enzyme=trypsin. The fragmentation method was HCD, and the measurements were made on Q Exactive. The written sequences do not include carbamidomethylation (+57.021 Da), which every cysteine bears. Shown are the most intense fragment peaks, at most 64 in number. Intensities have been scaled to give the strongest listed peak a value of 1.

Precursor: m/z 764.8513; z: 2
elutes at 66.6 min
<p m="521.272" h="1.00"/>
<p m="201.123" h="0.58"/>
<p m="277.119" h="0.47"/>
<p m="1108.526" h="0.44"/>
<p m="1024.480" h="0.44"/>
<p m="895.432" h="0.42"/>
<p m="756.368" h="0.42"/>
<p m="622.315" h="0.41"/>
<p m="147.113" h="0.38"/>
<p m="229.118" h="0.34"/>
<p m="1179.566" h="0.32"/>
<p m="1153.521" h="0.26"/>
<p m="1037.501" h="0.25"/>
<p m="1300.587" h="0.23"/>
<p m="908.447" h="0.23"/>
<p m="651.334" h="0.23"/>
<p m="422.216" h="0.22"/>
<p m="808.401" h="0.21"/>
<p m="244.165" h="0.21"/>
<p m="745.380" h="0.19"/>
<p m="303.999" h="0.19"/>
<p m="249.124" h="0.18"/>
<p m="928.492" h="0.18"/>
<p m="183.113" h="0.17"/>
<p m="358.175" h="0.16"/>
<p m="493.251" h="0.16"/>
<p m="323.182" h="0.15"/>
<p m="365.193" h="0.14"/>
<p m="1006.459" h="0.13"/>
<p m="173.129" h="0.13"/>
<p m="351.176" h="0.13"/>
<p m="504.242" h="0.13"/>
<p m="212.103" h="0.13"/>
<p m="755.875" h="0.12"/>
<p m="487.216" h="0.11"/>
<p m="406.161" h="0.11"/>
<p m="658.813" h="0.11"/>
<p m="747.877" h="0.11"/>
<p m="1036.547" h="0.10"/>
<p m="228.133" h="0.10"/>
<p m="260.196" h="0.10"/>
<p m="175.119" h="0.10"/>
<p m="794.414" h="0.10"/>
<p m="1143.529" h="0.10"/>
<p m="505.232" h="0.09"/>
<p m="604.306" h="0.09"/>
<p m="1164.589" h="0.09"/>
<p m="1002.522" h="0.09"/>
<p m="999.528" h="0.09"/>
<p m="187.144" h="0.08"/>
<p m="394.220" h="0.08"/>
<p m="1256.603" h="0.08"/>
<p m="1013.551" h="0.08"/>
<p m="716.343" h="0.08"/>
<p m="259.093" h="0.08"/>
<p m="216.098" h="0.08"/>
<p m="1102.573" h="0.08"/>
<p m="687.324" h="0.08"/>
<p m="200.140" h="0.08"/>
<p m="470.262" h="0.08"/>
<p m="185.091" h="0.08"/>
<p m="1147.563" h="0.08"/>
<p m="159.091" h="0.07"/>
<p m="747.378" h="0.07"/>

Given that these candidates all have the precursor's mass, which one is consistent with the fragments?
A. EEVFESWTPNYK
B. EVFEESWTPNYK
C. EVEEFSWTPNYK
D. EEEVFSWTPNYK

B, sequence EVFEESWTPNYK. The matched b and y ions number 8 for A, 10 for B, 7 for C and 6 for D.

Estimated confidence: high, 99%
Ions assigned:
mz,ion
147.113,y1
159.091,imm(W)
201.123,a2
212.103,internal-PN
229.118,b2
249.124,internal-FE-CO
259.093,internal-EE
277.119,internal-FE
358.175,b3-H2O
406.161,internal-FEE
487.216,b4-H2O
504.242,y4-NH3
505.232,b4
521.272,y4
604.306,y5-H2O
622.315,y5
808.401,y6
895.432,y7
1006.459,y8-H2O
1024.480,y8
1153.521,y9
1300.587,y10
Probable co-eluting peptide: VGGHAAEYGAEALER, charge 2, m/z 765.37; its peaks: y1 175.119, b4 351.176, b5 422.216, b6 493.251, y7 745.380, y8 908.447, y10 1108.526, y11 1179.566